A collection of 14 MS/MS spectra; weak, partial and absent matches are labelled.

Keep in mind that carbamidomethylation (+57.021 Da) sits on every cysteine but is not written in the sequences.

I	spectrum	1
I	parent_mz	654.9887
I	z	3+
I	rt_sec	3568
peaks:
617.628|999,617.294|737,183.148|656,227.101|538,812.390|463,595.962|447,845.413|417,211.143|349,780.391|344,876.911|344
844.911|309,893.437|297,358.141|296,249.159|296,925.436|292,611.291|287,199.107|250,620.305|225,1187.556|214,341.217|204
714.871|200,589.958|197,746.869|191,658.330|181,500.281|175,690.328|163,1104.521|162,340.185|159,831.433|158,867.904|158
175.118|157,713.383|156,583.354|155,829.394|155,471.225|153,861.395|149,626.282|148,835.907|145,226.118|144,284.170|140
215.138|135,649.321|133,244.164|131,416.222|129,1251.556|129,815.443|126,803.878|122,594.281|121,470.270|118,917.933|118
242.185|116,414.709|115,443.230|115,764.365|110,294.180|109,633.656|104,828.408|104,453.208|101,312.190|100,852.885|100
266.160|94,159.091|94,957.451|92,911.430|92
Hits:
#1 LPEMLKM(ox)FEDRLCHK (confidence 99%)
Mods: oxidation on M7
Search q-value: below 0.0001
Peak assignments:
- y2, 284.170
- y5, 713.383
- y6, 828.408
- y6(2+), 414.709
- y7, 957.451
- y8, 1104.521
- y9, 1251.556
- y9(2+), 626.282
- y10(2+), 690.328
- y11(2+), 746.869
- y12(2+), 812.390
- y13(2+), 876.911
- y14(2+), 925.436
- y14(3+), 617.294
- b2, 211.143
- b3, 340.185
- b4, 471.225
- y2-18, 266.160
- y9-64, 1187.556
- y9-64(2+), 594.281
- y10-64(2+), 658.330
- y11-64(2+), 714.871
- y12-64(2+), 780.391
- y12-17(2+), 803.878
- y13-64(2+), 844.911
- y13-18(2+), 867.904
- y14-64(2+), 893.437
- a2, 183.148
- a3, 312.190
- a4, 443.230
- precursor-64(3+), 633.656
- int. PEM, 358.141
- y14(3+)+i, 617.628
- y13-64(2+)+i, 845.413

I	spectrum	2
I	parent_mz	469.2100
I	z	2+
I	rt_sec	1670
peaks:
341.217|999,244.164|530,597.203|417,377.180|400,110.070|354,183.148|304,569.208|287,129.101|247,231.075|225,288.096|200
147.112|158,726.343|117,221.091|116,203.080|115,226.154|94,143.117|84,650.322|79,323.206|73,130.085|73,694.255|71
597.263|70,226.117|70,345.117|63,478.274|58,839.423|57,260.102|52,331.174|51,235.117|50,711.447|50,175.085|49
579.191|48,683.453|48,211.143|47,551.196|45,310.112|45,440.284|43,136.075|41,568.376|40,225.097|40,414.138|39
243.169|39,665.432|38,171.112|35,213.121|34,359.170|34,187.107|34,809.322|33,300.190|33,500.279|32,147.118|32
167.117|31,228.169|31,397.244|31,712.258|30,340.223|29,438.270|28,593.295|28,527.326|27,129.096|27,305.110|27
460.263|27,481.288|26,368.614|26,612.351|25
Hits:
#1 (pyro)-QCNNPPPK (confidence 90%)
Mods: cyclisation to pyroglutamate on the N-terminus
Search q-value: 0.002
Peak assignments:
- y1, 147.112
- y2, 244.164
- y3, 341.217
- y4, 438.270
- b5, 597.203
- b6, 694.255
- y1-18, 129.101
- y1-17, 130.085
- y2-18, 226.154
- y3-18, 323.206
- b5-18, 579.191
- a5, 569.208

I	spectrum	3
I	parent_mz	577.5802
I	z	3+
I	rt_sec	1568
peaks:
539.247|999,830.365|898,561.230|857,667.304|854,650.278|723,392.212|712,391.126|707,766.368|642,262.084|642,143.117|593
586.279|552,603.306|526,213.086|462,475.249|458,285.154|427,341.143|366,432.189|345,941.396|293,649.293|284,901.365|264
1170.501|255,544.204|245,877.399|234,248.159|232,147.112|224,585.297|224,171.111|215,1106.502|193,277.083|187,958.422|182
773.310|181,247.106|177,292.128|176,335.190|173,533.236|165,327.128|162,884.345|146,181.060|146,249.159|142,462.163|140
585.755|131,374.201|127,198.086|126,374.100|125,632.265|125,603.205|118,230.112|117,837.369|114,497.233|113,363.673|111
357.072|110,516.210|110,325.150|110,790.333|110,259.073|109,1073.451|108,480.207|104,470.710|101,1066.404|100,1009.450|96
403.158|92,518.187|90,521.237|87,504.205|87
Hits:
#1 AVNM(ox)EPDQYQM(ox)GSTK (confidence 99%)
Mods: oxidation on M4 and oxidation on M11
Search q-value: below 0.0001
Peak assignments:
- y1, 147.112
- y2, 248.159
- y3, 335.190
- y4, 392.212
- y5, 539.247
- y6, 667.304
- y7, 830.365
- y8, 958.422
- y9, 1073.451
- y10, 1170.501
- y10(2+), 585.755
- y11(2+), 650.278
- b2, 171.111
- b3, 285.154
- b4, 432.189
- b5, 561.230
- b7, 773.310
- b8, 901.365
- y4-18, 374.201
- y5-64, 475.249
- y5-18, 521.237
- y6-64, 603.306
- y6-18, 649.293
- y6-18(2+), 325.150
- y7-64, 766.368
- y8-17, 941.396
- y8-18(2+), 470.710
- y9-64, 1009.450
- y10-64, 1106.502
- b5-64, 497.233
- b5-17, 544.204
- b8-64, 837.369
- b8-17, 884.345
- a2, 143.117
- a5, 533.236
- int. PD, 213.086
- int. M(ox)E-18, 259.073
- int. NM(ox), 262.084
- int. M(ox)E, 277.083
- int. QY, 292.128
- int. PDQ, 341.143
- int. NM(ox)E, 391.126
- int. PDQY, 504.205
- int. PDQYQ, 632.265

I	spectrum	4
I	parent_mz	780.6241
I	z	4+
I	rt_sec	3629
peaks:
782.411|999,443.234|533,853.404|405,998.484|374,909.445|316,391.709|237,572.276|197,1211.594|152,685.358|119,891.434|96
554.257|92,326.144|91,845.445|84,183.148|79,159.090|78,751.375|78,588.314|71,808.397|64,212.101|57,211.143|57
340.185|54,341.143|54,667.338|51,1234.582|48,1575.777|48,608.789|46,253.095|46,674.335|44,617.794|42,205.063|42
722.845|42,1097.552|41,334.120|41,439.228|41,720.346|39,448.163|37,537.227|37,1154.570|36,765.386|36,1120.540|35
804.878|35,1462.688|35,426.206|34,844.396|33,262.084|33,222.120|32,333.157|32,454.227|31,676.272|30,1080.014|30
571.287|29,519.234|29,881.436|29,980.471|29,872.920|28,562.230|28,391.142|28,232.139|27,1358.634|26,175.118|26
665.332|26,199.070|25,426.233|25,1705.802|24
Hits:
#1 KLM(ox)AQYGTPNNIDIWM(ox)GGVSEPLEPNGR (confidence 99%)
Mods: oxidation on M3 and oxidation on M16
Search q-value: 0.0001
Peak assignments:
- y1, 175.118
- y2, 232.139
- y4, 443.234
- y4(2+), 222.120
- y5, 572.276
- y6, 685.358
- y7, 782.411
- y7(2+), 391.709
- y9, 998.484
- y10, 1097.552
- y11, 1154.570
- y12, 1211.594
- y13, 1358.634
- b5, 588.314
- b6, 751.375
- b7, 808.397
- b8, 909.445
- b10, 1120.540
- b11, 1234.582
- b11(2+), 617.794
- b12(2+), 674.335
- b13, 1462.688
- b14, 1575.777
- b15(2+), 881.436
- y4-17, 426.206
- y7-17, 765.386
- y9-18, 980.471
- b5-17, 571.287
- b8-64, 845.445
- b8-18, 891.434
- b11-18(2+), 608.789
- b12-18(2+), 665.332
- b13-18(2+), 722.845
- b15-17(2+), 872.920
- int. PL-28, 183.148
- int. M(ox)G, 205.063
- int. PL, 211.143
- int. PN, 212.101
- int. M(ox)GG, 262.084
- int. PNN, 326.144
- int. WM(ox), 334.120
- int. EPL, 340.185
- int. EPN, 341.143
- int. WM(ox)G, 391.142
- int. PNNI, 439.228
- int. WM(ox)GG, 448.163
- int. LEPN, 454.227
- int. PNNID, 554.257
- int. DIWM(ox), 562.230
- int. PNNIDI, 667.338
- W immonium, 159.090

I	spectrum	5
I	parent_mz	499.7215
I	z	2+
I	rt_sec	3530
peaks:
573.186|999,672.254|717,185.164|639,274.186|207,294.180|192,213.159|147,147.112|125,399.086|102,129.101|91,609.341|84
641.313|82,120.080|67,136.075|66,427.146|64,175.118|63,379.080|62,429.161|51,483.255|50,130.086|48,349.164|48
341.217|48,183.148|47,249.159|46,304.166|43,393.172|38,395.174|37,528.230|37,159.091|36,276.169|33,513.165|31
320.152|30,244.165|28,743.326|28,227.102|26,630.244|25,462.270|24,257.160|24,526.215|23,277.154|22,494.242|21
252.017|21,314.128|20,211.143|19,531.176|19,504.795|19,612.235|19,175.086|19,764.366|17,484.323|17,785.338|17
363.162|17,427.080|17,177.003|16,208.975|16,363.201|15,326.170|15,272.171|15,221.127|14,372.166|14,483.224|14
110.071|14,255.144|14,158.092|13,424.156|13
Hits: no reliable match

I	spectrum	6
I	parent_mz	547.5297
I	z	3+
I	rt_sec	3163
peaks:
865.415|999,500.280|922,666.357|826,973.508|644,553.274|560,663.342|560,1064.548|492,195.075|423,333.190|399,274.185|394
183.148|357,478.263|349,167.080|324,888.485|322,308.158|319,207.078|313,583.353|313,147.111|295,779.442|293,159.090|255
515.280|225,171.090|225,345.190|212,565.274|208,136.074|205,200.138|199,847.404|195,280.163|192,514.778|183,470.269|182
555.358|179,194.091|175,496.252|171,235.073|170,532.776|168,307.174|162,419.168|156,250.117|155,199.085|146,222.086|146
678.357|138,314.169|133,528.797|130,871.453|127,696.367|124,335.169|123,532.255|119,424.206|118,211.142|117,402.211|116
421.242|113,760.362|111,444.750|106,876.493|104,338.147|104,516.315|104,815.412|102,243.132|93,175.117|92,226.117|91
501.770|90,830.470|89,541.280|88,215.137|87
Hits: not identified

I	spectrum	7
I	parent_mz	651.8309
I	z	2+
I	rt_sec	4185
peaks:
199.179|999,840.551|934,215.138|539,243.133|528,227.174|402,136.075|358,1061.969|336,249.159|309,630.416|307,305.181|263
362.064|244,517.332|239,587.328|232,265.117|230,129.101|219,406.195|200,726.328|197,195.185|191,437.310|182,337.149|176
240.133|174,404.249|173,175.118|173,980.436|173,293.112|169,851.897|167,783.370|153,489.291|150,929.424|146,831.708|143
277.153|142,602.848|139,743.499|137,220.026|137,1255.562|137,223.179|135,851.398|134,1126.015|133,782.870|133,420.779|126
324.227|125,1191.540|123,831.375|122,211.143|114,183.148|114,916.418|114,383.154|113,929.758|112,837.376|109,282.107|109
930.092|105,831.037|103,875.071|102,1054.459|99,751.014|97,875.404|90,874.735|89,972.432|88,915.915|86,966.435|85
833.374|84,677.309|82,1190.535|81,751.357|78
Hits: none found

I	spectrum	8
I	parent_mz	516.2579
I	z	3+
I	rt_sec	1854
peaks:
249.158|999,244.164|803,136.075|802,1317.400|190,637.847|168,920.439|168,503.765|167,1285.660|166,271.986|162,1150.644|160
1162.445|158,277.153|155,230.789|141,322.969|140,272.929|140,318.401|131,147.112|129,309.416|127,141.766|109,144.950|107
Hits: none found

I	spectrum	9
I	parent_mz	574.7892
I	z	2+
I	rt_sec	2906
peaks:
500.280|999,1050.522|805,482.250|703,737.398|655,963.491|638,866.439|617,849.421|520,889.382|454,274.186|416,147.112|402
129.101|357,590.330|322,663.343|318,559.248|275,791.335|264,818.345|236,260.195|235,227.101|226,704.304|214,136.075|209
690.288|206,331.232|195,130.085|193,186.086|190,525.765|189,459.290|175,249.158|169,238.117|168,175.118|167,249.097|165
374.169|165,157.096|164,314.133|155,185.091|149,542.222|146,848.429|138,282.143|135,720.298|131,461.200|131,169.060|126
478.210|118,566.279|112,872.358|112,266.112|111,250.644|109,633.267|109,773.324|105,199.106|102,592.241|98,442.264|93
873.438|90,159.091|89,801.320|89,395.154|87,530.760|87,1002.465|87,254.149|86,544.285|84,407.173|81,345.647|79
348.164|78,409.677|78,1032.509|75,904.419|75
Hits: no reliable match

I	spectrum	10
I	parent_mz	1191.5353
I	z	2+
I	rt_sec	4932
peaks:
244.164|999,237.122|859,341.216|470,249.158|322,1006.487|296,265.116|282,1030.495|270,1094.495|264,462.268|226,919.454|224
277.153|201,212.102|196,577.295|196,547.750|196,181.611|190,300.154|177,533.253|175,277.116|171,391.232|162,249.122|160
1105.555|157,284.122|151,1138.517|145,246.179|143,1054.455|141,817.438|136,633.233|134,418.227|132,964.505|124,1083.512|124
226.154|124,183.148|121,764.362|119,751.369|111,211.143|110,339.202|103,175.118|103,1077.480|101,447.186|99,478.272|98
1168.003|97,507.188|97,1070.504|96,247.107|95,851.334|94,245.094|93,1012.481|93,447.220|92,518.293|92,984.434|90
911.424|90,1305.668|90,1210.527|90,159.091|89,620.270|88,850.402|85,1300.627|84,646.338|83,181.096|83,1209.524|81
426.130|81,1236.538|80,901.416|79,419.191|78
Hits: unidentified

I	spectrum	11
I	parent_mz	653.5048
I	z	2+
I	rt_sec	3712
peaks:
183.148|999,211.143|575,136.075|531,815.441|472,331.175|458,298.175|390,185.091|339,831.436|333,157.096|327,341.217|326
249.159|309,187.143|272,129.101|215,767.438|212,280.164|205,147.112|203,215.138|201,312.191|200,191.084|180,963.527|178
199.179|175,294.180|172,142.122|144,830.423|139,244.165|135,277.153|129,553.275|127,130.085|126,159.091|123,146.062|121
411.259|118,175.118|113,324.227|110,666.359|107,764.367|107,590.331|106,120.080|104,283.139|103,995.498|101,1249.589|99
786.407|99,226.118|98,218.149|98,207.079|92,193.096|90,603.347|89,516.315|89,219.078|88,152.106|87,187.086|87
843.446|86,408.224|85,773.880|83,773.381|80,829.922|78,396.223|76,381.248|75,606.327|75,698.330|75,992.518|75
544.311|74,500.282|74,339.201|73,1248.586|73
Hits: no confident match

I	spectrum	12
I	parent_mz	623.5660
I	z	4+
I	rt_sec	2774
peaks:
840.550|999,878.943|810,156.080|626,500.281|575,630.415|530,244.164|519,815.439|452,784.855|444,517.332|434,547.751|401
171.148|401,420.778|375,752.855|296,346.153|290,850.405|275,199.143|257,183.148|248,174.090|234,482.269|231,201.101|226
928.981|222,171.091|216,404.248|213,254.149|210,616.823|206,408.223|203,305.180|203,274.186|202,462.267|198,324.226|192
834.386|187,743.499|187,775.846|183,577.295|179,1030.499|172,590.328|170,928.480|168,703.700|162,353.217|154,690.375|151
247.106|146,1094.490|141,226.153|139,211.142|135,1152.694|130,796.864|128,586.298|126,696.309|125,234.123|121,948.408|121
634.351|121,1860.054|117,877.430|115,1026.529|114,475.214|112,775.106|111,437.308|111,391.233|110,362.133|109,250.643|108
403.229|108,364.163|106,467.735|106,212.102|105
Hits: unidentified

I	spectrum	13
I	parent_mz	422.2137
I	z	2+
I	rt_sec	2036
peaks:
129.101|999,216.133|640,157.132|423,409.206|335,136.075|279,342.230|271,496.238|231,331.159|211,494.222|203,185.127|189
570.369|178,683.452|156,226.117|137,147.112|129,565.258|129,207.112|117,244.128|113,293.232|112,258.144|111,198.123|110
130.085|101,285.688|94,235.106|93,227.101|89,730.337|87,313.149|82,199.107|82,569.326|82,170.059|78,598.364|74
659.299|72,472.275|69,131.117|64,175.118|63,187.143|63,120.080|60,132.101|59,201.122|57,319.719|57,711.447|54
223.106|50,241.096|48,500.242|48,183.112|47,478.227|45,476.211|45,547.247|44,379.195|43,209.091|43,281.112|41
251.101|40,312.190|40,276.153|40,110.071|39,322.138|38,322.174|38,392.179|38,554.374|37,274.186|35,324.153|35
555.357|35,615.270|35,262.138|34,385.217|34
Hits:
#1 LAYYADK (confidence 80%)
Peak assignments:
- y1, 147.112
- y2, 262.138
- y4, 496.238
- y5, 659.299
- y6, 730.337
- b2, 185.127
- y1-18, 129.101
- y1-17, 130.085
- y2-18, 244.128
- y4-18, 478.227
- a2, 157.132
- Y immonium, 136.075

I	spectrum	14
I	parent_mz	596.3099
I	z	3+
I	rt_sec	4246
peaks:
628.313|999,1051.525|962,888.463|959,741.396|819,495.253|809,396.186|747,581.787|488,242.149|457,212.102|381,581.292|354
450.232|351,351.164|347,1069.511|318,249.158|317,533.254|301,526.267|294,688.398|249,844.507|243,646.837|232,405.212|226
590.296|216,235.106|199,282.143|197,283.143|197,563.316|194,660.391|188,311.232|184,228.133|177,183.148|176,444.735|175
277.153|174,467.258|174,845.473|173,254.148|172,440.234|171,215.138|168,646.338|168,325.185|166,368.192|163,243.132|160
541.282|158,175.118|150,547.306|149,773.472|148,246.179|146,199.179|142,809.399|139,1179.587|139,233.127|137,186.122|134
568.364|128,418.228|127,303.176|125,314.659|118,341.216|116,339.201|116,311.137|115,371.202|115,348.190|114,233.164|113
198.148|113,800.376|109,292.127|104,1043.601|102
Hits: not identified

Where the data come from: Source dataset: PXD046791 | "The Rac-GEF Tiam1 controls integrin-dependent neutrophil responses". Sampled organism(s): Mus musculus. The study asks how the Rac-GEF Tiam1 controls neutrophil adhesion, migration and effector responses. Proteins binding nucleotide-free GST-Rac1-G15A were pulled down from fMLP-stimulated wild type and Tiam1 knockout mouse neutrophils and identified by mass spectrometry. GST-Rac1-G15A pull-down on glutathione beads from fMLP-treated neutrophils; short SDS-PAGE, in-gel trypsin digestion, high-pH reversed-phase fractionation into four fractions (Oasis HLB tips); nanoLC-MS/MS on Orbitrap with FAIMS-Pro. Sample conditions: material: neutrophils; treatment: fMLP; bait GST-Rac1-G15A; extract: GST-Rac1-G15A pull-down, high-pH reversed-phase fractions. The digest was prepared with trypsin. These are HCD spectra acquired on Orbitrap Fusion Lumos.